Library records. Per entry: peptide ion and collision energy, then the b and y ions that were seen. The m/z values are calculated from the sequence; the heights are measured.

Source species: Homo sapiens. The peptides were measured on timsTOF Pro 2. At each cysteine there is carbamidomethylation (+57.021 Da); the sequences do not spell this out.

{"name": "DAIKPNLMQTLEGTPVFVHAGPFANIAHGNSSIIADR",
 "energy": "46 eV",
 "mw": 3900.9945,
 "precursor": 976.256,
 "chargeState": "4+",
 "mass": [474.267, 525.303, 535.273, 556.792, 570.791, 677.855, 684.355, 719.873, 752.430, 756.890, 761.415, 793.408, 841.934, 854.951, 870.445, 875.458, 883.471, 905.963, 932.480, 974.493, 978.019, 1011.529, 1024.027, 1046.548, 1069.538, 1082.067, 1097.561, 1110.578, 1112.577, 1140.576, 1147.095, 1195.622, 1225.661, 1274.656, 1325.178, 1339.178, 1354.703, 1367.703, 1381.720, 1417.239, 1446.244, 1510.273, 1512.773],
 "height": [0.131, 0.255, 0.614, 0.669, 0.545, 0.607, 0.476, 0.607, 0.572, 0.565, 0.710, 0.607, 0.607, 0.662, 0.752, 0.738, 0.552, 1.000, 0.331, 0.766, 0.779, 0.379, 0.697, 0.642, 0.435, 0.890, 0.469, 0.269, 0.214, 0.407, 0.669, 0.593, 0.372, 0.538, 0.517, 0.510, 0.159, 0.552, 0.435, 0.310, 0.497, 0.510, 0.448],
 "ion": ["y4", "b5", "y10^2", "b10^2", "y11^2", "b12^2", "y13^2", "y14^2", "b7", "b14^2", "y7", "y15^2", "y16^2", "b16^2", "y17^2", "y8", "b8", "y18^2", "y9", "y19^2", "b18^2", "b9", "y20^2", "b19^2", "y10", "b20^2", "y21^2", "b21^2", "b10", "y11", "y22^2", "y23^2", "b11", "y25^2", "b25^2", "y26^2", "b12", "y13", "b26^2", "b27^2", "y28^2", "y29^2", "b14"]}

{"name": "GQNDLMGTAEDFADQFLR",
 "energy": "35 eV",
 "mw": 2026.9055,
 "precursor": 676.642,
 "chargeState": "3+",
 "mass": [288.203, 339.682, 375.201, 415.157, 435.271, 448.735, 528.241, 563.330, 570.770, 606.288, 659.282, 678.357, 685.323, 716.303, 749.394, 750.843, 807.385, 817.351, 888.388, 896.462, 921.920, 1011.489, 1132.458, 1140.532, 1211.569, 1279.526, 1312.617, 1369.638],
 "height": [0.148, 0.139, 0.176, 0.104, 0.161, 0.185, 0.137, 0.790, 0.190, 0.227, 0.216, 0.976, 0.210, 0.112, 1.000, 0.232, 0.165, 0.218, 0.137, 0.380, 0.073, 0.718, 0.106, 0.165, 0.190, 0.152, 0.059, 0.084],
 "ion": ["y2", "y5^2", "y6^2", "b4", "y3", "y7^2", "b5", "y4", "y9^2", "y10^2", "b6", "y5", "y12^2", "b7", "y6", "y13^2", "y14^2", "b8", "b9", "y7", "y16^2", "y8", "b11", "y9", "y10", "b12", "y11", "y12"]}

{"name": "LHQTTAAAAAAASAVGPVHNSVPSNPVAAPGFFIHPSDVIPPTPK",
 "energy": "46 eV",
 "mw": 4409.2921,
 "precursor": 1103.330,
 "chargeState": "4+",
 "mass": [433.230, 539.319, 581.304, 723.378, 724.401, 865.453, 874.972, 1007.527, 1013.527, 1044.070, 1078.564, 1105.569, 1187.642, 1260.651, 1392.723, 1612.336],
 "height": [0.893, 0.328, 0.374, 0.595, 0.893, 0.321, 0.427, 0.137, 0.328, 0.733, 0.084, 1.000, 0.076, 0.420, 0.298, 0.817],
 "ion": ["b9^2", "y5", "b5", "b7", "y13^2", "b9", "y16^2", "b11", "b22^2", "y20^2", "b12", "b24^2", "y11", "b27^2", "b16", "b34^2"]}

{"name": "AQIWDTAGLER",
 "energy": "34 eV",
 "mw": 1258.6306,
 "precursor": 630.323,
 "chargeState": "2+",
 "mass": [200.103, 313.187, 417.246, 474.267, 499.266, 545.304, 646.352, 715.341, 761.379, 947.458, 956.484, 1060.542],
 "height": [0.200, 0.180, 0.137, 0.099, 0.163, 0.277, 0.537, 0.309, 1.000, 0.562, 0.144, 0.378],
 "ion": ["b2", "b3", "y3", "y4", "b4", "y5", "y6", "b6", "y7", "y8", "b9", "y9"]}